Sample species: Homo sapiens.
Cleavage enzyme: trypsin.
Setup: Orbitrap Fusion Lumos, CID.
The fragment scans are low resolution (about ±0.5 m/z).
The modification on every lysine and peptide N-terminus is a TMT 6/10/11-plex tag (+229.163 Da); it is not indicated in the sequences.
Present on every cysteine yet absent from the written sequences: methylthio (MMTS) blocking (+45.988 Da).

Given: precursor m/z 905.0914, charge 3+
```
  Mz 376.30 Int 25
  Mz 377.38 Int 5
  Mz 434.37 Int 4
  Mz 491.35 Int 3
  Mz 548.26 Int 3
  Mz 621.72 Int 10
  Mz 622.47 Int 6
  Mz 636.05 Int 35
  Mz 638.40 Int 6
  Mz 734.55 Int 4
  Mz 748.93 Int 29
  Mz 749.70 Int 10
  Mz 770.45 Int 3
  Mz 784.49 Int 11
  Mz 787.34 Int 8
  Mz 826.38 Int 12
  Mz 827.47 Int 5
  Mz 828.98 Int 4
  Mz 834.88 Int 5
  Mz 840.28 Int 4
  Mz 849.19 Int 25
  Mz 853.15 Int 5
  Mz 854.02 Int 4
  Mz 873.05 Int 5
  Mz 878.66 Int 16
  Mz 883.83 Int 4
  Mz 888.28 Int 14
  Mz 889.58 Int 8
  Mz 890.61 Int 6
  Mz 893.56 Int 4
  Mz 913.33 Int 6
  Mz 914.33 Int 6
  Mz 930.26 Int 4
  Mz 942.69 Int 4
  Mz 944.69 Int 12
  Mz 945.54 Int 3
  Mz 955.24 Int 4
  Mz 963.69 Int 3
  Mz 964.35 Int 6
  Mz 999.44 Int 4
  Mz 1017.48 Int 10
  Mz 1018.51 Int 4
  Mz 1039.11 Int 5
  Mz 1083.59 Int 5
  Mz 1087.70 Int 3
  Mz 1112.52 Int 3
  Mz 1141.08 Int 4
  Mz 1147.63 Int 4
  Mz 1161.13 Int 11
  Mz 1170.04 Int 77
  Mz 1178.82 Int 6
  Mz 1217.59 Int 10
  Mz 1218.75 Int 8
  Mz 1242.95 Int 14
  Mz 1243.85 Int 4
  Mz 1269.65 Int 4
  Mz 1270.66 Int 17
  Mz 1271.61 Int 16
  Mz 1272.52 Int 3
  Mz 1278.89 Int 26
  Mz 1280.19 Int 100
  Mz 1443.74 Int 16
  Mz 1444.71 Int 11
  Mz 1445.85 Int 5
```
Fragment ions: y1 +K 376.30 | y2 +D 491.35 | y3 +F 638.40 | y4 +C 787.34 | y6 +ET 1017.48 | y8 +AE 1217.59 | y10 +PE 1443.74 | y12 2+ +SK 944.69 | y14 2+ +CE 1083.59 | b2 +GF 434.37 | b3 +N 548.26 | b5 +CE 826.38 | b7 +SK 1270.66 | b7 2+ 636.05 | b9 2+ +PE 748.93 | b10 2+ +A 784.49 | b11 2+ +E 849.19 | y4-NH3 770.45 | y6-H2O 999.44 | y1 iso1 377.38 | b5 iso1 827.47 | y6 iso1 1018.51 | y8 iso1 1218.75 | b7 iso1 1271.61 | y10 iso1 1444.71
Ranked matches:
  GFNCESKPEAEETCFDK [99%]
Share of listed intensity explained: 41%
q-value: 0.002
Organism: Homo sapiens
Observed mass: 2712.252 Da